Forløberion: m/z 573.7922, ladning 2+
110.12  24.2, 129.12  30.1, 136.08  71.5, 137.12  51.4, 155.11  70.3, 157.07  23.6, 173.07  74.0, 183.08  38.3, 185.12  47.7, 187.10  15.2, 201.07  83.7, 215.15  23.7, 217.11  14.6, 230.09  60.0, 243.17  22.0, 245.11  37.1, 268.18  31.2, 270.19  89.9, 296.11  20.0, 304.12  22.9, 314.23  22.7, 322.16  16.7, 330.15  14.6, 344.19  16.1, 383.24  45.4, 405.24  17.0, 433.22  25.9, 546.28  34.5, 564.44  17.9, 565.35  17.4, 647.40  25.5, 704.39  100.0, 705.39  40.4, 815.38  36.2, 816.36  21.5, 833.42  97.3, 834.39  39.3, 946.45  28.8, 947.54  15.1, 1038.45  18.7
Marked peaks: 155.11 [y1 +K(+8.01)]; 270.19 [y2 +D]; 383.24 [y3 +I]; 546.28 [y4 +Y]; 647.40 [y5 +T]; 704.39 [y6 +G]; 833.42 [y7 +E]; 946.45 [y8 +I]; 201.07 [b2 +EA]; 314.23 [b3 +I]; 183.08 [b2-H2O]; 296.11 [b3-H2O]; 173.07 [a2]; 136.08 [immonium Y]; 705.39 [y6 isotope]; 834.39 [y7 isotope]; 947.54 [y8 isotope]
Proposed peptide: EAIEGTYIDK(+8.01)
Probability correct: 0.99
Modifications: a heavy SILAC label on K10 | Theoretical neutral mass: 1145.5696 Da | Bond coverage: 8 of 9 | Measured neutral mass: 1145.570 Da

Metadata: Derived from Homo sapiens. Which instrument? Orbitrap Fusion. The fragment scans are low resolution (about ±0.5 m/z).